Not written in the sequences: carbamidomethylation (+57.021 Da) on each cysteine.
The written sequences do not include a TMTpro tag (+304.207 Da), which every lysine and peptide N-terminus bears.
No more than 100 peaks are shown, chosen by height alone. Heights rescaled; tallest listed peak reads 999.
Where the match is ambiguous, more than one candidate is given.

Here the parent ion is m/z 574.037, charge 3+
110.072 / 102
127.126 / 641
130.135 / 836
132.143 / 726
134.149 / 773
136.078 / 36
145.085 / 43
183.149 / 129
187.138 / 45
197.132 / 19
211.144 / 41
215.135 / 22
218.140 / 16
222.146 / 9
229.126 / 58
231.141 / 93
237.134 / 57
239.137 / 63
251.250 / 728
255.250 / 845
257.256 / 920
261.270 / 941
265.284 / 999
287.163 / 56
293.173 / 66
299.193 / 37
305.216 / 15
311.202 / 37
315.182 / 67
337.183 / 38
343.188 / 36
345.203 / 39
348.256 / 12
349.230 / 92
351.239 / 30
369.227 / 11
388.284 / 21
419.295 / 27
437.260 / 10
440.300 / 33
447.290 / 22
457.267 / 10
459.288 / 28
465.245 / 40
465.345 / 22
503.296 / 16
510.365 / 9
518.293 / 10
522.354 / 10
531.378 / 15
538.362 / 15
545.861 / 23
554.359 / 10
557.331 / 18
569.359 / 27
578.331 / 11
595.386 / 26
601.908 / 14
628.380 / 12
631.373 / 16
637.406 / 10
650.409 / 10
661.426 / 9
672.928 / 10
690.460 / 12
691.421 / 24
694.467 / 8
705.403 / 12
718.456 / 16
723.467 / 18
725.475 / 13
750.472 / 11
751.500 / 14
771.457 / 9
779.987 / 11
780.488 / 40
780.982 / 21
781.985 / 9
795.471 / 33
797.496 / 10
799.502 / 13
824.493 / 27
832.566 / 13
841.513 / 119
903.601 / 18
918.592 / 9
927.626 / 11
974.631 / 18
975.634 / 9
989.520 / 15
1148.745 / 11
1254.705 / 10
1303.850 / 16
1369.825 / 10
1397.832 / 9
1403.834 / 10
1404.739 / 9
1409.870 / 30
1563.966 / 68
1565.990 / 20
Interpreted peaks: 518.293 -> y4, 631.373 -> y5 +L, 841.513 -> y7 +PL, 637.406 -> y8^2 +K, 672.928 -> y9^2 +A, 447.290 -> b2 +AA, 440.300 -> b3^2 +K, 601.908 -> b6^2 +PLL, 1303.850 -> b7 +T, 824.493 -> y7-NH3, 348.256 -> a1, 419.295 -> a2, 305.216 -> tag ion, 127.126 -> tag reporter, 130.135 -> tag reporter, 132.143 -> tag reporter, 134.149 -> tag reporter
Rank 1: AAKPLLTLER - 0.90
Formula: C66[13C]14H140N16[15N]4O20; Intensity explained: 34%; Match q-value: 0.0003; Protein: Ribosome quality control complex subunit NEMF (LOC100771080, A0A8C2MHG6); Protein positions: 160-169; Species: Cricetulus griseus

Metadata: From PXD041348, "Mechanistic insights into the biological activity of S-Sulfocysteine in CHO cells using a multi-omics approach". Biological source: Cricetulus griseus. Sample details: run type: fraction series; strain: CHO-K1 GS; material: cells; extract: tryptic peptides, high pH reversed-phase fraction; fraction: fraction 4. enzyme=trypsin. For these measurements the instrument was timsTOF Pro.